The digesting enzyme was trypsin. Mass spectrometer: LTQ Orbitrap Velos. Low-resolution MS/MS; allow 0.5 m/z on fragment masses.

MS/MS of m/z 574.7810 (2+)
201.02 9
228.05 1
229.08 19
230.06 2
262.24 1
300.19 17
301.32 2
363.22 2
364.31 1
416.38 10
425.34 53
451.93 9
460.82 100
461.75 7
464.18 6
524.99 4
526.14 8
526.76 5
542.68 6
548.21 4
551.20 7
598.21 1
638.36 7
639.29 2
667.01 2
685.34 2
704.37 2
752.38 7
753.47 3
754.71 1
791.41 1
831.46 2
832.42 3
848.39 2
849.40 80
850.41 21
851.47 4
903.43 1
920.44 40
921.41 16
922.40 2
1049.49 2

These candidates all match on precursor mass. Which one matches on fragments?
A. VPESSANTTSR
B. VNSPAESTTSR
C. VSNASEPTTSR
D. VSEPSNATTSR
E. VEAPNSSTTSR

Candidate E: VEAPNSSTTSR. b and y ions matched to peaks: 6 for A, 10 for B, 8 for C, 6 for D and 16 for E.

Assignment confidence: 0.99
What each peak is: 460.82 is y9++ | 849.40 is y8 | 425.34 is y8++ | 920.44 is y9 | 850.41 is y8 isotope | 229.08 is b2 | 300.19 is b3 | 921.41 is y9 isotope | 416.38 is y8-H2O++ | 451.93 is y9-H2O++ | 201.02 is a2 | 752.38 is y7 | 551.20 is y5 | 638.36 is y6 | 464.18 is y4 | 753.47 is y7 isotope | 832.42 is y8-NH3 | 639.29 is y6 isotope | 685.34 is b7 | 363.22 is y3